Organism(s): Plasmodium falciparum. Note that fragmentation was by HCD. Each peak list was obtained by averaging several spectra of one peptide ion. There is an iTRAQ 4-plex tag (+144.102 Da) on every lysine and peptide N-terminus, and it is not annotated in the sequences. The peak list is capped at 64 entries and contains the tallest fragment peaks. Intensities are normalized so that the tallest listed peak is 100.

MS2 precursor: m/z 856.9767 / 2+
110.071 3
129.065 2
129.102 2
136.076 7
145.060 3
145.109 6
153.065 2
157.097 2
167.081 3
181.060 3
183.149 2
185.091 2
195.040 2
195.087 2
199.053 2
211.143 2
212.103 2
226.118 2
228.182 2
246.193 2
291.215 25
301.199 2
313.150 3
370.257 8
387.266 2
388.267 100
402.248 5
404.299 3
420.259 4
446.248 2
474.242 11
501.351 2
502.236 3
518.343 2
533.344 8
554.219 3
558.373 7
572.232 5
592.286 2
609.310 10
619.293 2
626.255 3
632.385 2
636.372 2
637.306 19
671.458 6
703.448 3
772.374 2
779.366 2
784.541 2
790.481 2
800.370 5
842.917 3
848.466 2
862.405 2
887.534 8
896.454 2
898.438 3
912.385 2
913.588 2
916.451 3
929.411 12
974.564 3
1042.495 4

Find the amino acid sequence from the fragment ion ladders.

Precursor neutral mass is 1711.939 Da (m/z 856.9767, charge state 2+).

For the y series, read from the C-terminus and start from water plus a proton (19.018):
y1 291.215: +272.197 = K(+144.10)
y2 388.267: +97.052 = P
y3 501.351: +113.084 = L/I
y4 558.373: +57.022 = G
y5 671.458: +113.085 = L/I
y6 784.541: +113.083 = L/I
y7 913.588: +129.047 = E
Going from the last y ion to the whole peptide (MH+): 799.36 = a gap (residues unknown)

b ions, from the N-terminus, starting at a proton (1.007):
b? 474.242: +473.235 = a gap (residues unknown)
b? 637.306: +163.064 = Y
b? 800.370: +163.064 = Y
b? 929.411: +129.041 = E
b? 1042.495: +113.084 = L/I

Partial sequence: [473.235]YYELLGLPK. Read L as L or I.

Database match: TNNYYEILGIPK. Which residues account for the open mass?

The gap of 473.235 is (itraq4)-TNN, calculated 473.236.
Whole peptide: calculated 1711.939 Da, measured 1711.939.

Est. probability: 99%
Labelled peaks:
m/z 291.215: y1
m/z 388.267: y2
m/z 501.351: y3
m/z 558.373: y4
m/z 671.458: y5
m/z 784.541: y6
m/z 913.588: y7
m/z 474.242: b3
m/z 637.306: b4
m/z 800.370: b5
m/z 929.411: b6
m/z 1042.495: b7
m/z 370.257: y2-H2O
m/z 619.293: b4-H2O
m/z 912.385: b6-NH3
m/z 446.248: a3
m/z 609.310: a4
m/z 772.374: a5
m/z 848.466: parent-NH3 2+
m/z 183.149: internal-IP-CO
m/z 211.143: internal-IP
m/z 136.076: immonium Y
m/z 145.109: tag ion